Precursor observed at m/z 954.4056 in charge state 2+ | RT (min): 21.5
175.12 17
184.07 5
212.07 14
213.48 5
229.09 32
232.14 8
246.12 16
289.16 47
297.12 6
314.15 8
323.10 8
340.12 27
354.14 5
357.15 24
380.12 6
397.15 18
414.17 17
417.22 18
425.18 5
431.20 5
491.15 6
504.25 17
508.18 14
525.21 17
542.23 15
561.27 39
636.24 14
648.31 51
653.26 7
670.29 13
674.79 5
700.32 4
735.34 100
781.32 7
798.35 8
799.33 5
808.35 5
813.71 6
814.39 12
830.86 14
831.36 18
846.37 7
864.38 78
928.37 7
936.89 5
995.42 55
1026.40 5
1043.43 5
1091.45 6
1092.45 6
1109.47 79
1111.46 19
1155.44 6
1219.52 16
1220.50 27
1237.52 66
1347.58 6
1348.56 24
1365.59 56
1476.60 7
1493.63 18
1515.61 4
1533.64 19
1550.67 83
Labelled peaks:
m/z 175.12: y1
m/z 232.14: y2
m/z 289.16: y3
m/z 417.22: y4
m/z 504.25: y5
m/z 561.27: y6
m/z 648.31: y7
m/z 735.34: y8
m/z 864.38: y9
m/z 995.42: y10
m/z 1109.47: y11
m/z 1237.52: y12
m/z 1365.59: y13
m/z 1493.63: y14
m/z 1550.67: y15
m/z 229.09: b2
m/z 357.15: b3
m/z 414.17: b4
m/z 542.23: b5
m/z 670.29: b6
m/z 798.35: b7
m/z 1043.43: b9
m/z 846.37: y9-H2O
m/z 1091.45: y11-H2O
m/z 1092.45: y11-NH3
m/z 1219.52: y12-H2O
m/z 1220.50: y12-NH3
m/z 1347.58: y13-H2O
m/z 1348.56: y13-NH3
m/z 674.79: y13-NH3^2+
m/z 1476.60: y14-NH3
m/z 1533.64: y15-NH3
m/z 830.86: y16-H2O^2+
m/z 831.36: y16-NH3^2+
m/z 212.07: b2-NH3
m/z 340.12: b3-NH3
m/z 397.15: b4-NH3
m/z 525.21: b5-NH3
m/z 653.26: b6-NH3
m/z 781.32: b7-NH3
m/z 1026.40: b9-NH3
m/z 1155.44: b10-NH3
m/z 314.15: int(QGQ)
Hits:
- NNQGQQQNMESSGSQGGR via the M+1 peak (high, 90%)
Calculated mass: 1905.7984 Da; Bond coverage: 16 of 17; Protein match: TATA-binding protein-associated factor 2N (TAF15, Q92804); Taxon: Homo sapiens; Precursor neutral mass: 1906.797 Da (M+1 peak); Order not fixed by the main ion series: none

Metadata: Material from Homo sapiens was analysed. Experimental condition: material: lung tissue; clinical group: adjacent non-malignant lung tissue; method: nanoLC-MS/MS, Q Exactive Plus, data-dependent, label-free. Fragment ions were generated by HCD.